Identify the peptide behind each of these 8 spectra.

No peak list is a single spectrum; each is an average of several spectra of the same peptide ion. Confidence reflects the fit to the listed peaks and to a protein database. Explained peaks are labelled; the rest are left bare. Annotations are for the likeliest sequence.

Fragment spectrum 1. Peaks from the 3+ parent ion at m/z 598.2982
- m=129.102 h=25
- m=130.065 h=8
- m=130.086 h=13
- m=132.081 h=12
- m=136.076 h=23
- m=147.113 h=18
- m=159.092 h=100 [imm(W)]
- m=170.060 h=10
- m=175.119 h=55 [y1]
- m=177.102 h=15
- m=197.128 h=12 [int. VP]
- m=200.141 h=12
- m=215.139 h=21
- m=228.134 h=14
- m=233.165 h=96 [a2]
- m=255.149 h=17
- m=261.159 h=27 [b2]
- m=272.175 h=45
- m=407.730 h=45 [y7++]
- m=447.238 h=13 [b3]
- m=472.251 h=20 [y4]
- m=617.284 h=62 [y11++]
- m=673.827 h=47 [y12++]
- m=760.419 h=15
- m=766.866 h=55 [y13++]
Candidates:
* FLWIGC[Carbamidomethyl]SDSRVPAER [0.90]
Monoisotopic mass: 1791.8726 Da

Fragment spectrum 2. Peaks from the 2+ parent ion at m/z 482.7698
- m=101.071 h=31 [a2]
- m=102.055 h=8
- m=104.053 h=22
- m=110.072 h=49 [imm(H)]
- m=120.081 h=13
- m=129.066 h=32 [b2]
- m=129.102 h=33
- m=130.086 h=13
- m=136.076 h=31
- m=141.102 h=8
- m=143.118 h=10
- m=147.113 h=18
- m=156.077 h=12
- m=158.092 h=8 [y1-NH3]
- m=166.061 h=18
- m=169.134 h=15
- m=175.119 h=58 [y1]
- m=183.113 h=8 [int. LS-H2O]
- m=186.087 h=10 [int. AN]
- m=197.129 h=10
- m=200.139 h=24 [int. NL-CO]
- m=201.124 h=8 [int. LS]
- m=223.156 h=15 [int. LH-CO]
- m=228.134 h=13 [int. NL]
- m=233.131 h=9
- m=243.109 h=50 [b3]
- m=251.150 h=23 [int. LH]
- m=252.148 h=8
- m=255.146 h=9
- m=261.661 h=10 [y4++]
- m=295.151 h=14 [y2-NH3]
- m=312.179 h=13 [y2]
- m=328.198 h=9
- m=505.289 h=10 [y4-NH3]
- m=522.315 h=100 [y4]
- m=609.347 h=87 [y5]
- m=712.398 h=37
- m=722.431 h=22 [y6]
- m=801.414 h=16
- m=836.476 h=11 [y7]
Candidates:
* GANLSPLHR [0.99]
Monoisotopic mass: 963.5250 Da

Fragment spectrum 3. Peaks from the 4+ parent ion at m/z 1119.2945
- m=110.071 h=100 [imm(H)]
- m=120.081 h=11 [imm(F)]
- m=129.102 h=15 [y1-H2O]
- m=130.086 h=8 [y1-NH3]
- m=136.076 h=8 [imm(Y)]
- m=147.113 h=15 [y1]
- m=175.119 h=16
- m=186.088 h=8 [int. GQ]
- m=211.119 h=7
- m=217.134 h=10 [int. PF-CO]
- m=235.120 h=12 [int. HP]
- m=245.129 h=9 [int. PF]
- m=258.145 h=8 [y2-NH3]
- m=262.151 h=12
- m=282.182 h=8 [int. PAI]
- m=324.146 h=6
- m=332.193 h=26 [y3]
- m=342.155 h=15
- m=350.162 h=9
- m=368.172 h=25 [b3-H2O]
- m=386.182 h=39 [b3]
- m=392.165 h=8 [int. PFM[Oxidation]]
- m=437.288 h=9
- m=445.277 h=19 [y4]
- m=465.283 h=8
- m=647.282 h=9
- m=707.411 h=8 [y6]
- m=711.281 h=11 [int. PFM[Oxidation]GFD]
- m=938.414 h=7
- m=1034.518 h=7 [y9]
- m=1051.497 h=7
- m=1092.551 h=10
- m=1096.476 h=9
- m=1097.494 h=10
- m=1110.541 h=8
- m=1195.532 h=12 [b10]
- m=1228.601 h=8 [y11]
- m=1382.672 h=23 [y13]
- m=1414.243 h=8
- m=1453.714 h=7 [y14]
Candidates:
* FTHPFM[Oxidation]GFDVPAILGDHVTLDAGTGAVHTAPGHGPDDYVIGQK [0.90]
Monoisotopic mass: 4473.1488 Da

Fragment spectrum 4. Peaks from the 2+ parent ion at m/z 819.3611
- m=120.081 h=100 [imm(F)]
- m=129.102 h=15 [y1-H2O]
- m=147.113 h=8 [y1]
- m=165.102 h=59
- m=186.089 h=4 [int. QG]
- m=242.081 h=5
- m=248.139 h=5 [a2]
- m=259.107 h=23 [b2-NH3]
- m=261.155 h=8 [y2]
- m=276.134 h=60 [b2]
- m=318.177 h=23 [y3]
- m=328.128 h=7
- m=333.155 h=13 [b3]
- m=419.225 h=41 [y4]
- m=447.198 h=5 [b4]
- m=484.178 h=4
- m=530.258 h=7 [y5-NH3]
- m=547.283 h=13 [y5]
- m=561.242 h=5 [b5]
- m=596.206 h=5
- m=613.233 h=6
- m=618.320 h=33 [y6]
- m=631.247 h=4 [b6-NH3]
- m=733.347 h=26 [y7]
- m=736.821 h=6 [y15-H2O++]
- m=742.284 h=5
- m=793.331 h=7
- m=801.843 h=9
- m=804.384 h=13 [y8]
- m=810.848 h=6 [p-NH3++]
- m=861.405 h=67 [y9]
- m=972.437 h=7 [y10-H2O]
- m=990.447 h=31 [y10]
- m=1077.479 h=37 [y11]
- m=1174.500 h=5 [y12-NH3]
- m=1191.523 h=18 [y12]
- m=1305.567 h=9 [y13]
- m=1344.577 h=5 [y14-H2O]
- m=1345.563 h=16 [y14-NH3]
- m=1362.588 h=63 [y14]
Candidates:
* FQGNNSEGADAQTGNK [0.99]
Monoisotopic mass: 1636.7077 Da

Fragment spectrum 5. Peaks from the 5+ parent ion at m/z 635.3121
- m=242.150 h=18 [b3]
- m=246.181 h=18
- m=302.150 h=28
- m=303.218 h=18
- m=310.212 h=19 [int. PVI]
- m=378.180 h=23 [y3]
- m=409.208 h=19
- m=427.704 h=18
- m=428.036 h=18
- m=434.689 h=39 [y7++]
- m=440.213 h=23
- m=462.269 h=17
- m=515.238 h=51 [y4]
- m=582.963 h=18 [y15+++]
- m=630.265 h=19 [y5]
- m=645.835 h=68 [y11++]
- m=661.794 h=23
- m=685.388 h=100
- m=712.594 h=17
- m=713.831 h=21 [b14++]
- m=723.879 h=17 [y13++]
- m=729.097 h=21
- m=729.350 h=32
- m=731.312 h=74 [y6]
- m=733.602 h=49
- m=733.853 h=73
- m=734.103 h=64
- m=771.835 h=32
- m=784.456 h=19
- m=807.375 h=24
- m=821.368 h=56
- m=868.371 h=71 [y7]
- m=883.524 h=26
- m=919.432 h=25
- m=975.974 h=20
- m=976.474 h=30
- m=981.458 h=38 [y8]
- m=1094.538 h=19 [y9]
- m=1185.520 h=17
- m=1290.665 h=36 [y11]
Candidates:
* GAISGAHHVHQMAEHYGVPVILHTDHC[Carbamidomethyl]AK [0.90]
Monoisotopic mass: 3171.5243 Da

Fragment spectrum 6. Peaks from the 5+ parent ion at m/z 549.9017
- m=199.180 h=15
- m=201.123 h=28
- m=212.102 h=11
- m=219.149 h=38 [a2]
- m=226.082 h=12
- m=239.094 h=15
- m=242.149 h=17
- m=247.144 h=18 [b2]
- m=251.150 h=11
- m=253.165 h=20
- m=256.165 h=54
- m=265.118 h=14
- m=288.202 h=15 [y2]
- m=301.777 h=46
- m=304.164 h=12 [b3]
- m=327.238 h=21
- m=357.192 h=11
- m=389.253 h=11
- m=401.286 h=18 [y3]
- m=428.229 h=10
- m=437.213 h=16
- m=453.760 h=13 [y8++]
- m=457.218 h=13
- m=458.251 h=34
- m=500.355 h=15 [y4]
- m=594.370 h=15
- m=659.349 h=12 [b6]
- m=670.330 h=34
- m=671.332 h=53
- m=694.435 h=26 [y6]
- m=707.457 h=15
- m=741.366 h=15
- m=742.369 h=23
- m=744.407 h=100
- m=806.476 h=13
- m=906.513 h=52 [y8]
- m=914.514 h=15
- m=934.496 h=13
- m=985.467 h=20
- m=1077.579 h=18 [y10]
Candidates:
* FVGINQAGQVALLQTQGNPDGHVILR [0.90]
Monoisotopic mass: 2744.4722 Da

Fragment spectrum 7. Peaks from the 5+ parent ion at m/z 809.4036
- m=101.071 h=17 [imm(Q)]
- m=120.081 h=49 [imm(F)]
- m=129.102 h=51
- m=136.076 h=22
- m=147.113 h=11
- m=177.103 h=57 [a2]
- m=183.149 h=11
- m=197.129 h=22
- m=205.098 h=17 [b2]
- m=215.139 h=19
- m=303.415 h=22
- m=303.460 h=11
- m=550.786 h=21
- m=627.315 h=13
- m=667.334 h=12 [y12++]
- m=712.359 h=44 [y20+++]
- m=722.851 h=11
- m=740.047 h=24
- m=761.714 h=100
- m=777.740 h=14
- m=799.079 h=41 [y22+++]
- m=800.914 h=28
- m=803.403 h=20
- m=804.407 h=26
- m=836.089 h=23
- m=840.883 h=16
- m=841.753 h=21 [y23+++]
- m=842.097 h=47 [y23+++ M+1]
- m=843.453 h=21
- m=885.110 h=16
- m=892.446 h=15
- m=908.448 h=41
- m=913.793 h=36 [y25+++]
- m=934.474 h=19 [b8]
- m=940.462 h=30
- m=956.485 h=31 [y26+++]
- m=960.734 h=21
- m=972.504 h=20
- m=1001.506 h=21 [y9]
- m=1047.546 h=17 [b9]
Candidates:
* GFPIKEDFLEQSEQLFGAKPM[Oxidation]SLTGM[Oxidation]KGEDLANINR [0.90]
Monoisotopic mass: 4041.9816 Da

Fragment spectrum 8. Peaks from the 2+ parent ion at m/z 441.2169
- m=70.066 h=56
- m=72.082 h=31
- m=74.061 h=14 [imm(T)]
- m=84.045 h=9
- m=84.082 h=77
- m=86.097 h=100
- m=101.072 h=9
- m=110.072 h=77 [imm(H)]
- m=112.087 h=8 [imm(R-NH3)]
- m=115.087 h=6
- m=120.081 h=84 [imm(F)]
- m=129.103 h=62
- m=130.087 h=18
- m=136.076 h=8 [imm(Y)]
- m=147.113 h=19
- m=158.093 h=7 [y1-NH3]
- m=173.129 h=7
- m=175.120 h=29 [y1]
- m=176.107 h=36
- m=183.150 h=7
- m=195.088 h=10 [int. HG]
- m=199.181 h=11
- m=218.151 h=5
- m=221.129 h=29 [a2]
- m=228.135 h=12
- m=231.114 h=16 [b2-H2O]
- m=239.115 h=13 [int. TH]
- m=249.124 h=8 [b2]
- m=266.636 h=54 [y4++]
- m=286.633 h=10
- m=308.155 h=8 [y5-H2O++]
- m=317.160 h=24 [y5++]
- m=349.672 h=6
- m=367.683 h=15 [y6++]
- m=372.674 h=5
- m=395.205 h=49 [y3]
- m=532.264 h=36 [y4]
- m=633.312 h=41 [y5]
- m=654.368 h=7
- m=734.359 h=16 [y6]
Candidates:
* FTTHGYR [0.99]
Monoisotopic mass: 880.4192 Da

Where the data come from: The material is from Escherichia coli. Fragmentation by HCD.